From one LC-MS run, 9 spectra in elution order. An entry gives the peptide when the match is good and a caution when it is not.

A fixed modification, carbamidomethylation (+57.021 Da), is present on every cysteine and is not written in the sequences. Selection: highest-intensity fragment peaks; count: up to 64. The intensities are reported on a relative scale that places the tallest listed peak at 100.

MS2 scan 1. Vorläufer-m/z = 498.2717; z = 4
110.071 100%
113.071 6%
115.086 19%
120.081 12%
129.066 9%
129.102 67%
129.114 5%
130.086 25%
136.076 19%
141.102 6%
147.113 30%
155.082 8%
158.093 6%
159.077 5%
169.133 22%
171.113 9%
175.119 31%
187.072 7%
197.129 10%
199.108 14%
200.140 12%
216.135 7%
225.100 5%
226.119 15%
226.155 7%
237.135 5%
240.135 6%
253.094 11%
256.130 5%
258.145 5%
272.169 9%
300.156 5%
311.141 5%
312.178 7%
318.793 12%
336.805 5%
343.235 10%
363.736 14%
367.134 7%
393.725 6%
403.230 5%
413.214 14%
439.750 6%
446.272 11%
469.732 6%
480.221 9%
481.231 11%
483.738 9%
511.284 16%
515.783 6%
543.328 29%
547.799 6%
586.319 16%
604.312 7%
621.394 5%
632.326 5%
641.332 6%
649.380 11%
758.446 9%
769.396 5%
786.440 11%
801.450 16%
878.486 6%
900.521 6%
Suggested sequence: no reliable match
Observed mass: 1989.058 Da

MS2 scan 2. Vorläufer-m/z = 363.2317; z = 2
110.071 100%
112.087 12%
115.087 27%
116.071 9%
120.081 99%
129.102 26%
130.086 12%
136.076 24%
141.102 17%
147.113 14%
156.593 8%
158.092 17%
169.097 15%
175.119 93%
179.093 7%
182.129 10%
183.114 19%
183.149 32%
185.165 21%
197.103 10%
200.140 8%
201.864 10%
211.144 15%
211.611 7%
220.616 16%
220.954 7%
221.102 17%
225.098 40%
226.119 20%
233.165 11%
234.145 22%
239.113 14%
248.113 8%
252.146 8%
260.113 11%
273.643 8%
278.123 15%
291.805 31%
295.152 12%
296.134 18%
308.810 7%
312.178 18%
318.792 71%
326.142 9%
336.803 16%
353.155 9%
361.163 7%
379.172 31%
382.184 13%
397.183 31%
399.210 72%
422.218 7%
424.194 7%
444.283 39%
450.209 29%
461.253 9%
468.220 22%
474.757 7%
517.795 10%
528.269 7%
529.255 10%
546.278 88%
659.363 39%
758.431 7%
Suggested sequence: APIPLSK
Estimated confidence: 55%
Observed mass: 724.449 Da
Interpreted peaks:
110.071 100% (none)
112.087 12% (none)
115.087 27% (none)
116.071 9% (none)
120.081 99% (none)
129.102 26% (y1-H2O)
130.086 12% (y1-NH3)
136.076 24% (none)
141.102 17% (a2)
147.113 14% (y1)
156.593 8% (none)
158.092 17% (none)
169.097 15% (b2)
175.119 93% (none)
179.093 7% (none)
182.129 10% (none)
183.114 19% (none)
183.149 32% (none)
185.165 21% (none)
197.103 10% (none)
200.140 8% (none)
201.864 10% (none)
211.144 15% (none)
211.611 7% (none)
220.616 16% (none)
220.954 7% (none)
221.102 17% (none)
225.098 40% (none)
226.119 20% (none)
233.165 11% (none)
234.145 22% (y2)
239.113 14% (none)
248.113 8% (none)
252.146 8% (none)
260.113 11% (none)
273.643 8% (none)
278.123 15% (none)
291.805 31% (none)
295.152 12% (none)
296.134 18% (none)
308.810 7% (none)
312.178 18% (none)
318.792 71% (none)
326.142 9% (none)
336.803 16% (none)
353.155 9% (none)
361.163 7% (none)
379.172 31% (none)
382.184 13% (none)
397.183 31% (none)
399.210 72% (none)
422.218 7% (none)
424.194 7% (none)
444.283 39% (y4)
450.209 29% (none)
461.253 9% (none)
468.220 22% (none)
474.757 7% (none)
517.795 10% (none)
528.269 7% (none)
529.255 10% (none)
546.278 88% (none)
659.363 39% (none)
758.431 7% (none)
Another precursor seems to contribute: ASHTAPQVLFSHR/4 at m/z 363.44, with y1 175.12, b3 296.13, y2 312.18, b4 397.18, y3 399.21, b5 468.22, y4 546.28, y5 659.36, y6 758.43

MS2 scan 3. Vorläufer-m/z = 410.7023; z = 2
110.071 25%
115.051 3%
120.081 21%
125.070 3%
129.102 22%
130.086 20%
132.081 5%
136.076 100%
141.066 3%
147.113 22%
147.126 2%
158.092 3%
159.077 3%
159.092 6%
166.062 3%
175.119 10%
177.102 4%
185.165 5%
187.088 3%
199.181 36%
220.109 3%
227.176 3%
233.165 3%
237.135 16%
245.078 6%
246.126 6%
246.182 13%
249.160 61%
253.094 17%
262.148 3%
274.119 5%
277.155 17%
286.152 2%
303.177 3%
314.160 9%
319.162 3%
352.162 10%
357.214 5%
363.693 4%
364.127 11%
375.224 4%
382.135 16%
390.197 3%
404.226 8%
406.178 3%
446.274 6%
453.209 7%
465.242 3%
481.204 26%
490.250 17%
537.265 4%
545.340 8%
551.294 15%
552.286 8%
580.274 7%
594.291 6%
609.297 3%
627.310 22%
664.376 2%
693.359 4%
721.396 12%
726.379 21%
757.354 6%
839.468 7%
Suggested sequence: PWFAGDK
Estimated confidence: 70%
Observed mass: 819.390 Da
Interpreted peaks:
110.071 25% (none)
115.051 3% (none)
120.081 21% (imm(F))
125.070 3% (none)
129.102 22% (y1-H2O)
130.086 20% (y1-NH3)
132.081 5% (none)
136.076 100% (none)
141.066 3% (none)
147.113 22% (y1)
147.126 2% (none)
158.092 3% (none)
159.077 3% (none)
159.092 6% (imm(W))
166.062 3% (none)
175.119 10% (none)
177.102 4% (none)
185.165 5% (none)
187.088 3% (y4-NH3²⁺)
199.181 36% (none)
220.109 3% (none)
227.176 3% (none)
233.165 3% (none)
237.135 16% (none)
245.078 6% (none)
246.126 6% (none)
246.182 13% (none)
249.160 61% (none)
253.094 17% (none)
262.148 3% (none)
274.119 5% (none)
277.155 17% (none)
286.152 2% (none)
303.177 3% (none)
314.160 9% (none)
319.162 3% (y3)
352.162 10% (none)
357.214 5% (none)
363.693 4% (none)
364.127 11% (none)
375.224 4% (none)
382.135 16% (none)
390.197 3% (y4)
404.226 8% (none)
406.178 3% (none)
446.274 6% (none)
453.209 7% (none)
465.242 3% (none)
481.204 26% (none)
490.250 17% (none)
537.265 4% (y5)
545.340 8% (none)
551.294 15% (none)
552.286 8% (none)
580.274 7% (none)
594.291 6% (none)
609.297 3% (none)
627.310 22% (none)
664.376 2% (none)
693.359 4% (none)
721.396 12% (none)
726.379 21% (none)
757.354 6% (none)
839.468 7% (none)
Another precursor seems to contribute: IIYIVHDEVK/3 at m/z 410.24, with b2 227.18, y2 246.18, y3 375.22, y4 490.25, y5 627.31, y6 726.38

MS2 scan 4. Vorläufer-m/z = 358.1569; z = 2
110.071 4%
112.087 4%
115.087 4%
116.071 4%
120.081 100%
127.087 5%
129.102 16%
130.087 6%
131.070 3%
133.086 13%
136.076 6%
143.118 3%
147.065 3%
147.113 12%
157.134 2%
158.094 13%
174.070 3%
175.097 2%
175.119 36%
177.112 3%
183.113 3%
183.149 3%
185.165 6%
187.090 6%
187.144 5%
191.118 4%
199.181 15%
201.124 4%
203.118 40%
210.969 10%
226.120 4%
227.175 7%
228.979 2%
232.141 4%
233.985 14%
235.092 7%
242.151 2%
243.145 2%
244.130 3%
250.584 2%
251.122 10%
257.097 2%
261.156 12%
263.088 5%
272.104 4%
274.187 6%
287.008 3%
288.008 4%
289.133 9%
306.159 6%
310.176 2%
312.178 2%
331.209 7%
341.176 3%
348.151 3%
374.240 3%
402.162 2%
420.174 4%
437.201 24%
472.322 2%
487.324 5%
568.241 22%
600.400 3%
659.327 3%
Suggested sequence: none found
Observed mass: 714.299 Da

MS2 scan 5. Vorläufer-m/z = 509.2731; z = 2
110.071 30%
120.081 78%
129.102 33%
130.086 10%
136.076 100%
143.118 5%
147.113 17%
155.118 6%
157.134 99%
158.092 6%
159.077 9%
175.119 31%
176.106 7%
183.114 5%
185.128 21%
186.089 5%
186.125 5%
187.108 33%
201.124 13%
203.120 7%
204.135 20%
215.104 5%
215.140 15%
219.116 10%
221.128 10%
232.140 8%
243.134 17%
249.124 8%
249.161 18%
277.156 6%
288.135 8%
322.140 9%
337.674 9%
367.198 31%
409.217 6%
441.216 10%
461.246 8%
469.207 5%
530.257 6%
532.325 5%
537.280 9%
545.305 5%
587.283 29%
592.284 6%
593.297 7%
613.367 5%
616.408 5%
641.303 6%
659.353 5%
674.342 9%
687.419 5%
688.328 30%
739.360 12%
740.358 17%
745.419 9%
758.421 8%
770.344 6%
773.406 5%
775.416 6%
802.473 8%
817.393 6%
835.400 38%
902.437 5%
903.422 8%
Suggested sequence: unknown
Observed mass: 1016.532 Da

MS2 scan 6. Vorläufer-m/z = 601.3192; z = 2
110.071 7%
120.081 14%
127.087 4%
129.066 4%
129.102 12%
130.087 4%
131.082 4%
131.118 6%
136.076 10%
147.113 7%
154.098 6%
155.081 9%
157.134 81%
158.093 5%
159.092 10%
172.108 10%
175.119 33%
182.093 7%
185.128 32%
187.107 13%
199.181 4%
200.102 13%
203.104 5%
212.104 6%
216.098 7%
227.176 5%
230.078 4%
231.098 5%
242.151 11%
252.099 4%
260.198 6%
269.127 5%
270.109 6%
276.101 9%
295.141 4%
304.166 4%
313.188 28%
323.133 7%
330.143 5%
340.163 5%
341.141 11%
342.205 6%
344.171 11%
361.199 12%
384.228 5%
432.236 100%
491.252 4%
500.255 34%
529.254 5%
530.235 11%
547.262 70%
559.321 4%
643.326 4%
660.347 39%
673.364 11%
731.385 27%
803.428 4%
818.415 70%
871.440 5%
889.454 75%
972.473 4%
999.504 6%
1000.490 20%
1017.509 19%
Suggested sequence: unidentified
Observed mass: 1200.624 Da

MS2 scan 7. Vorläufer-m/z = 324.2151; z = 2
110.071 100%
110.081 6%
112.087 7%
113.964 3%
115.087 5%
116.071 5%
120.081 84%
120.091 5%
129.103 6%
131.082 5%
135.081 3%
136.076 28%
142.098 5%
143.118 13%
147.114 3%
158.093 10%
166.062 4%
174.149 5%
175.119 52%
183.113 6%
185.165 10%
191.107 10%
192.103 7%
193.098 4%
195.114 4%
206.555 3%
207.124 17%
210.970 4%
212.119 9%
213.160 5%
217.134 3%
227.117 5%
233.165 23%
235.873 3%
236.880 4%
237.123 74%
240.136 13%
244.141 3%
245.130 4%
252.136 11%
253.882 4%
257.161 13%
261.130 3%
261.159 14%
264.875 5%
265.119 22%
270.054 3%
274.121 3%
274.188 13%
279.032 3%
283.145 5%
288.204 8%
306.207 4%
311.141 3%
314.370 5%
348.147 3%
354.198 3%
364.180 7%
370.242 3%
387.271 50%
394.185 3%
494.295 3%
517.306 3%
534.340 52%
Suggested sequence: unassigned
Observed mass: 646.416 Da

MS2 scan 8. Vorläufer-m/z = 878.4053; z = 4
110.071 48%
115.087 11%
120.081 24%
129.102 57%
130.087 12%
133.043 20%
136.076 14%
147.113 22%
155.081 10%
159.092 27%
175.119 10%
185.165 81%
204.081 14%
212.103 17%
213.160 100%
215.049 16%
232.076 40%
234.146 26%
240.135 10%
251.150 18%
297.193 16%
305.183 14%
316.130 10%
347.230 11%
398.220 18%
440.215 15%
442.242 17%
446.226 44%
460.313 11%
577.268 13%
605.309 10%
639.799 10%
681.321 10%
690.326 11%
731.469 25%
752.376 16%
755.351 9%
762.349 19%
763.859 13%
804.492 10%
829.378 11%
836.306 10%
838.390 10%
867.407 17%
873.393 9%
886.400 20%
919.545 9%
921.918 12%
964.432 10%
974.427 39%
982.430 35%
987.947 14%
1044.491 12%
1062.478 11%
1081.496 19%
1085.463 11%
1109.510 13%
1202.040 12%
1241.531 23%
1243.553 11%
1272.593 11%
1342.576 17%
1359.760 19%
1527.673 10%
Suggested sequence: no reliable match
Observed mass: 3509.592 Da
Seems to contain ions of: LVIPGGIDTSTHFHQTFMNATCVDDFYHGTK/4 at m/z 878.16, with y1 147.11, b2 213.16, y3 305.18, y4 442.24, y6 752.38, y8 982.43, y9 1081.50, y10 1241.53, y11 1342.58

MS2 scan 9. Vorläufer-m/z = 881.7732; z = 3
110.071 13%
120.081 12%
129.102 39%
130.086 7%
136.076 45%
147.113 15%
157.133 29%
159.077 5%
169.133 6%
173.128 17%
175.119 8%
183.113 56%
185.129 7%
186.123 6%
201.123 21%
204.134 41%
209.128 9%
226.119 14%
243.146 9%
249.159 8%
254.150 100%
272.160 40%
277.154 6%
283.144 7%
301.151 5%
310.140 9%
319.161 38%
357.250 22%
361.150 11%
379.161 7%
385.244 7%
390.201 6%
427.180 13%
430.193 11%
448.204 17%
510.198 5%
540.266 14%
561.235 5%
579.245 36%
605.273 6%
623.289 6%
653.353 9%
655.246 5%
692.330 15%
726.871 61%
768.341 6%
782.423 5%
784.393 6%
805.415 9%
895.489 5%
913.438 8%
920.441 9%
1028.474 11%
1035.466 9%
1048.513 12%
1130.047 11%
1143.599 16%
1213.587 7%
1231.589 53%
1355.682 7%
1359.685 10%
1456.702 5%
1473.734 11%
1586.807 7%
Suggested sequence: unassigned
Observed mass: 2642.298 Da

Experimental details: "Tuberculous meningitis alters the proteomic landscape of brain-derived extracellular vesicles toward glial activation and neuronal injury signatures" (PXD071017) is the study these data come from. Taxonomy: Oryctolagus cuniculus. Experimental condition: material: brain-derived extracellular vesicles. Proteolysis: trypsin. Spectra were acquired on Orbitrap Exploris 240.